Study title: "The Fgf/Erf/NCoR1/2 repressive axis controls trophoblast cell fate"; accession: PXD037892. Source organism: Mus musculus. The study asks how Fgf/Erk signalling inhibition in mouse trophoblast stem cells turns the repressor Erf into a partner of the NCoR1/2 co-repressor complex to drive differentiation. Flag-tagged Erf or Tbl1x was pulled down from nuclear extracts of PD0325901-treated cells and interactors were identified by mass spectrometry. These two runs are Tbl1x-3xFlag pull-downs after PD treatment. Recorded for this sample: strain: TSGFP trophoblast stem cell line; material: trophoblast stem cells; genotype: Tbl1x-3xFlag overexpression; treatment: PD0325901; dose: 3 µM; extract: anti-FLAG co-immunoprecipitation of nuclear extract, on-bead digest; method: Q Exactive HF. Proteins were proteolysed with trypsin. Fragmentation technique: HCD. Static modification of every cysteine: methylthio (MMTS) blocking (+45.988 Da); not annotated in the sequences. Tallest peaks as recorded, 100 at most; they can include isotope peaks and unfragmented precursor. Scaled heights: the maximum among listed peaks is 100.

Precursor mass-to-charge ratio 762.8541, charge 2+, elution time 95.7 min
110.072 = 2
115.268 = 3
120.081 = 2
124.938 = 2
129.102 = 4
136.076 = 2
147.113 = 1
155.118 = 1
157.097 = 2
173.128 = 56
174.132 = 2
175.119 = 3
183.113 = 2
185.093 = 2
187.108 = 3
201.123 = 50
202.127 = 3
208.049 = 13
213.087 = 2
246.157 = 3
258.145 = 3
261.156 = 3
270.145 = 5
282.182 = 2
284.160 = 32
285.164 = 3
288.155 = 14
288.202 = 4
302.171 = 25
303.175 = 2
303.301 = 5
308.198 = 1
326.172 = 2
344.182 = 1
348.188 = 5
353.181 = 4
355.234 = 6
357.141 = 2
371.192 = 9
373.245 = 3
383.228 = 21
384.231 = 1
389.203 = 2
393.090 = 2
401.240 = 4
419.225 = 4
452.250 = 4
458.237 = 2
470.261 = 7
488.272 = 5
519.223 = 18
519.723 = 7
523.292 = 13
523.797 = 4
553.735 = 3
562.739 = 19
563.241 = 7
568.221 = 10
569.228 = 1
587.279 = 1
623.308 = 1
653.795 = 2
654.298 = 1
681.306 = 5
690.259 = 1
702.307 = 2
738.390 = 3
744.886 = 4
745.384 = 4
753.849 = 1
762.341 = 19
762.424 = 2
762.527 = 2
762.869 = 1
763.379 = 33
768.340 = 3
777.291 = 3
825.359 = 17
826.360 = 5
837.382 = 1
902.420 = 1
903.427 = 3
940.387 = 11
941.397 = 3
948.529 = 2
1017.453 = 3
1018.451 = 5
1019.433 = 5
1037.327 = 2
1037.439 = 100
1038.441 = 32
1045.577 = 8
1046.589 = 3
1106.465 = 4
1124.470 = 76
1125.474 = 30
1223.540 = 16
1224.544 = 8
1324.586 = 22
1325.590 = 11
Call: TVTVSPDGSLCASGGK - secure
Formula: C61H105N17O24S2
Theoretical neutral mass: 1523.6960 Da
Mass error: -1.5 ppm
From protein: Small ribosomal subunit protein RACK1 (Rack1, P68040)
Organism: Mus musculus
Measured neutral mass: 1523.694 Da
Cleavage: one end was not made by the enzyme
Residues the ladder does not order: T1-V2
Fragment assignments:
129.102	y1-H2O
147.113	y1
157.097	internal-SP-CO
173.128	a2
174.132	a2 M+1
183.113	b2-H2O
185.093	internal-SP
187.108	y2-NH3
201.123	b2
202.127	b2 M+1
213.087	internal-PD
258.145	internal-GSL
261.156	y3
270.145	internal-TVS-H2O
284.160	b3-H2O
285.164	b3-H2O M+1
288.155	internal-TVS
302.171	b3
303.175	b3 M+1
348.188	y4
357.141	internal-SPDG
373.245	a4
383.228	b4-H2O
384.231	b4-H2O M+1
401.240	b4
419.225	y5
470.261	b5-H2O
488.272	b5
519.223	y11^2
519.723	y11^2 M+1
553.735	y12-H2O^2
562.739	y12^2
563.241	y12^2 M+1
568.221	y6
569.228	y6 M+1
653.795	y14-H2O^2
654.298	y14-H2O^2 M+1
681.306	y7
753.849	precursor-H2O^2
768.340	y8
825.359	y9
826.360	y9 M+1
940.387	y10
941.397	y10 M+1
1019.433	y11-H2O
1037.439	y11
1038.441	y11 M+1
1124.470	y12
1125.474	y12 M+1
1223.540	y13
1224.544	y13 M+1
1324.586	y14
1325.590	y14 M+1